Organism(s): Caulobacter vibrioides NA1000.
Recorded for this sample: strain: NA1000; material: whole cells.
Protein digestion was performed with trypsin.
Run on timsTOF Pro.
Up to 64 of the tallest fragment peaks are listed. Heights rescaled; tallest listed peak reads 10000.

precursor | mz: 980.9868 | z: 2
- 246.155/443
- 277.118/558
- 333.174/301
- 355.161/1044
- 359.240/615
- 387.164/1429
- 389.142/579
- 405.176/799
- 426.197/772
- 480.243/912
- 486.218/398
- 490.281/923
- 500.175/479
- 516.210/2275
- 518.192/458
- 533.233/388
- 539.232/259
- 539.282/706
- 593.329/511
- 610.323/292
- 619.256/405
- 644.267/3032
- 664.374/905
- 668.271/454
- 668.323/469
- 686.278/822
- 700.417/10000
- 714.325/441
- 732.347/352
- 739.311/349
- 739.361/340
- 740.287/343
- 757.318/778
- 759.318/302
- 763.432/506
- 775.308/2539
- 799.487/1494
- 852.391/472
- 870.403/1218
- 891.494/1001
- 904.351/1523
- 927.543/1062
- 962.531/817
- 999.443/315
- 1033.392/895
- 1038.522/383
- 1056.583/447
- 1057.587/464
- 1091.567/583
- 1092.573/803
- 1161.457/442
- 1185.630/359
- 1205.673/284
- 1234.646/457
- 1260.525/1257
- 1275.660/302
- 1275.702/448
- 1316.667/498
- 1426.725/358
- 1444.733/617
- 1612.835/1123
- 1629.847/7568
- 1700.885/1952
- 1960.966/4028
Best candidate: EMAPQEAIEAGAVALFGEK (very high, 99%)
Chemical formula: C86H137N21O29S
Explained intensity: 43%
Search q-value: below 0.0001
Species: Caulobacter vibrioides
Measured neutral mass: 1959.959 Da
Order not fixed by the main ion series: E1-M2, P4-E6, G11-A12, G17-K19
Identified fragments:
- 246.155/443 = n/a
- 277.118/558 = n/a
- 333.174/301 = y3
- 355.161/1044 = internal PQE
- 359.240/615 = n/a
- 387.164/1429 = n/a
- 389.142/579 = n/a
- 405.176/799 = n/a
- 426.197/772 = internal APQE
- 480.243/912 = y4
- 486.218/398 = n/a
- 490.281/923 = n/a
- 500.175/479 = n/a
- 516.210/2275 = n/a
- 518.192/458 = n/a
- 533.233/388 = n/a
- 539.232/259 = b5-H2O
- 539.282/706 = internal PQEAI
- 593.329/511 = y5
- 610.323/292 = n/a
- 619.256/405 = n/a
- 644.267/3032 = n/a
- 664.374/905 = y6
- 668.271/454 = b6-H2O
- 668.323/469 = internal PQEAIE
- 686.278/822 = b6
- 700.417/10000 = n/a
- 714.325/441 = n/a
- 732.347/352 = n/a
- 739.311/349 = b7-H2O
- 739.361/340 = n/a
- 740.287/343 = b7-NH3
- 757.318/778 = b7
- 759.318/302 = n/a
- 763.432/506 = y7
- 775.308/2539 = n/a
- 799.487/1494 = n/a
- 852.391/472 = b8-H2O
- 870.403/1218 = b8
- 891.494/1001 = y9
- 904.351/1523 = n/a
- 927.543/1062 = n/a
- 962.531/817 = y10
- 999.443/315 = b9
- 1033.392/895 = n/a
- 1038.522/383 = n/a
- 1056.583/447 = n/a
- 1057.587/464 = n/a
- 1091.567/583 = y11
- 1092.573/803 = n/a
- 1161.457/442 = n/a
- 1185.630/359 = n/a
- 1205.673/284 = n/a
- 1234.646/457 = n/a
- 1260.525/1257 = n/a
- 1275.660/302 = n/a
- 1275.702/448 = y13
- 1316.667/498 = n/a
- 1426.725/358 = n/a
- 1444.733/617 = n/a
- 1612.835/1123 = y16-NH3
- 1629.847/7568 = y16
- 1700.885/1952 = y17
- 1960.966/4028 = prec